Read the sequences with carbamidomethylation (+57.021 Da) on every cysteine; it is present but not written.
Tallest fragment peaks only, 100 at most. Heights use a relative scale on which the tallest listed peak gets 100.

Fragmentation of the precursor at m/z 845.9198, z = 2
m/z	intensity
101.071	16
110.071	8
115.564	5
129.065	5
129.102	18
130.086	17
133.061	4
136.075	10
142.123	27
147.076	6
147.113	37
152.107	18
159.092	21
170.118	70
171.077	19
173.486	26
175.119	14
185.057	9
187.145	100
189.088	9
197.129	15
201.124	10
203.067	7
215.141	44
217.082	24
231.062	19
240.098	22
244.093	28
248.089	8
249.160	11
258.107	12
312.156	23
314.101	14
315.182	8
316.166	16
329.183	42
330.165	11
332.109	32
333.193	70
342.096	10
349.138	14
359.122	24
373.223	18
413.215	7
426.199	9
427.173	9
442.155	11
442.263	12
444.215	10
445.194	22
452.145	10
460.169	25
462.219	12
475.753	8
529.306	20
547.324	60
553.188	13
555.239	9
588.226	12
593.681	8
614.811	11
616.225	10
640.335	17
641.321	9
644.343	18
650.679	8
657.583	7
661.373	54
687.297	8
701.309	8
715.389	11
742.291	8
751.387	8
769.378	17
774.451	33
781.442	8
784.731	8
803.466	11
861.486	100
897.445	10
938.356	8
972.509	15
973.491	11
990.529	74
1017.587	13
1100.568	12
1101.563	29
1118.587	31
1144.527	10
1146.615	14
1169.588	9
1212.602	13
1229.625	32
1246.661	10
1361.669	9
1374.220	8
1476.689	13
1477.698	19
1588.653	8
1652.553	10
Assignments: y1 = 147.113 | y2 = 333.193 | y3 = 547.324 | y4 = 661.373 | y5 = 774.451 | y6 = 861.486 | y7 = 990.529 | y8 = 1118.587 | y9 = 1246.661 | y10 = 1361.669 | y11 = 1476.689 | b2 = 215.141 | b3 = 330.165 | b4 = 445.194 | b6 = 701.309 | b10 = 1144.527 | y1-H2O = 129.102 | y1-NH3 = 130.086 | y2-H2O = 315.182 | y2-NH3 = 316.166 | y4-NH3 = 644.343 | y7-H2O = 972.509 | y7-NH3 = 973.491 | y8-H2O = 1100.568 | y8-NH3 = 1101.563 | y9-NH3 = 1229.625 | y9-H2O++ = 614.811 | b2-H2O = 197.129 | b3-H2O = 312.156 | b5-H2O = 555.239 | a2 = 187.145 | internal TD-CO = 189.088 | internal SL = 201.124 | internal DD-CO = 203.067 | internal TD = 217.082 | internal DD = 231.062 | internal QE-H2O = 240.098 | internal DQ = 244.093 | internal QE = 258.107 | internal TDD-H2O = 314.101 | internal NK(hib) = 329.183 | internal TDD = 332.109 | internal DDQ = 359.122 | internal TDDQ = 460.169 | imm. Q = 101.071 | imm. W = 159.092 | y11 iso1 = 1477.698
Peptide call: ITDDQQESLNK(hib)WK - 90%
PTMs: hydroxyisobutyrylation on K11
Chemical formula: C73H115N19O27
Precursor mass error: +2.4 ppm
Cleavages seen: 11 of 12
Protein: Lupus La protein homolog (Ssb, P32067)
Location: 317-329
Protein's organism: Mus musculus
Measured neutral mass: 1689.825 Da

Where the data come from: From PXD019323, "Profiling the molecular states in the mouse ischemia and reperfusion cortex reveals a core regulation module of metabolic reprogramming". Origin (species): Mus musculus. Protease for the digest: trypsin. Instrument = Q Exactive Plus; fragmentation = HCD.